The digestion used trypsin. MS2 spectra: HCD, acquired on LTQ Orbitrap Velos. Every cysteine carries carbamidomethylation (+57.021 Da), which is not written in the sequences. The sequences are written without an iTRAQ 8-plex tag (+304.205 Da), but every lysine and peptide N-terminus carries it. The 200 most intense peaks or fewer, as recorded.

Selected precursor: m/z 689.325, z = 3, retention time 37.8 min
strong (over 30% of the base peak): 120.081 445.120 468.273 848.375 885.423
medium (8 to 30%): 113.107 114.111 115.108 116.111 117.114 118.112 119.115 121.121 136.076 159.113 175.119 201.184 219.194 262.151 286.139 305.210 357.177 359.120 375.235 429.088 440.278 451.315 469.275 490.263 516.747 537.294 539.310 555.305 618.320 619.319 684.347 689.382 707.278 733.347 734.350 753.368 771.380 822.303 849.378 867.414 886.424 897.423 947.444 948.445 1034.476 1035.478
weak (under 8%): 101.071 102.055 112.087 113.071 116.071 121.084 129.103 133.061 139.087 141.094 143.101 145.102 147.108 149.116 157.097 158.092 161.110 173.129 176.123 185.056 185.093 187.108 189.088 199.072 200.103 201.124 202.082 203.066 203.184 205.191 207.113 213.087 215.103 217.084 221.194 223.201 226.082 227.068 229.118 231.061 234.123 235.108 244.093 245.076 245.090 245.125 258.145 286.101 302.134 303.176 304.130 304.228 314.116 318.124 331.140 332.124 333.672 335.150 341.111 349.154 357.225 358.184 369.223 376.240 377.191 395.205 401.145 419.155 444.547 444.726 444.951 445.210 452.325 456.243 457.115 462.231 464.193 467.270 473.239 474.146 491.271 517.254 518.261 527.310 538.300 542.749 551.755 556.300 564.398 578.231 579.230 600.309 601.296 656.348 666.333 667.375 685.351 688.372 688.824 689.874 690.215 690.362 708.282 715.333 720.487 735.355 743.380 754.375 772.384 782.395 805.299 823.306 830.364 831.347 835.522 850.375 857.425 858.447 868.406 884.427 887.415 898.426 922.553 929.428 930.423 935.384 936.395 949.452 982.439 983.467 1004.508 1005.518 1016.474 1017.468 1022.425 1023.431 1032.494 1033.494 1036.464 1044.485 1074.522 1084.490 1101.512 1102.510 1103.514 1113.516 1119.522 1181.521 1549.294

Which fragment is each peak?
y1 175.12, y2 262.15, y3 375.24, y4 490.26, y5 618.32, y6 733.35, y7 848.38, y8 947.44, y9 1034.48, b1 468.27, b2 555.31, b3 684.35, b4 771.38, b5 885.42, b6 1032.49, b7 1119.52, y1-NH3 158.09, y2-NH3 245.13, y3-H2O 357.23, y4-NH3 473.24, y5-H2O 600.31, y5-NH3 601.30, y6-H2O 715.33, y7-H2O 830.36, y7-NH3 831.35, y8-H2O 929.43, b2-H2O 537.29, b3-H2O 666.33, b4-H2O 753.37, b5-H2O 867.41, b5-NH3 868.41, b7-H2O 1101.51, a1 440.28, a2 527.31, a4 743.38, a5 857.43, a6 1004.51, prec++ 1033.49, internal SV-CO 159.11, internal LS-CO 173.13, internal SV 187.11, internal SE-CO 189.09, internal SE-H2O 199.07, internal LS 201.12, internal SN 202.08, internal DD-CO 203.07, internal FS-CO 207.11, internal VD 215.10, internal SE 217.08, internal DL 229.12, internal DD 231.06, internal FS 235.11, internal DQ 244.09, internal SVD 302.13, internal SNF-H2O 331.14, internal SNF 349.15, internal QDL 357.18, internal DDQ 359.12, internal DDQD 474.15, immonium Q 101.07, immonium E 102.06, immonium R-NH3 112.09, immonium Y 136.08, tag ion 305.21, reporter ion 113.11, reporter ion 114.11, reporter ion 115.11, reporter ion 116.11, reporter ion 117.11, reporter ion 118.11, reporter ion 119.12, reporter ion 121.12, y1 iso1 176.12, internal QDL iso1 358.18, y3 iso1 376.24, b1 iso1 469.28, y4 iso1 491.27, b2-H2O iso1 538.30, b2 iso1 556.30, y5 iso1 619.32, b3 iso1 685.35, y6 iso1 734.35, y6 iso2 735.36, b4-H2O iso1 754.38, b4 iso1 772.38, y7 iso1 849.38, y7 iso2 850.38, b5 iso1 886.42, b5 iso2 887.42, y8-H2O iso1 930.42, y8 iso1 948.45, y8 iso2 949.45, a6 iso1 1005.52, y9 iso1 1035.48, y9 iso2 1036.46, b7-H2O iso1 1102.51, b7-H2O iso2 1103.51

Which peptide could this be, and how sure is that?
YSESNFSVDDQDLSR (prob. 0.99)

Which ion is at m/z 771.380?
The peak at m/z 771.380 comes from b4, that is, the first 4 residues (YSES), charge 1+.

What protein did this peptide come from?
ARFGEF family member 3 (Arfgef3, A0A8I5ZMK5, Rattus norvegicus), residues 587 to 601; number of other genes with the same peptide: 1.

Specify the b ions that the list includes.
b1, b2, b3, b4, b5, b6 and b7.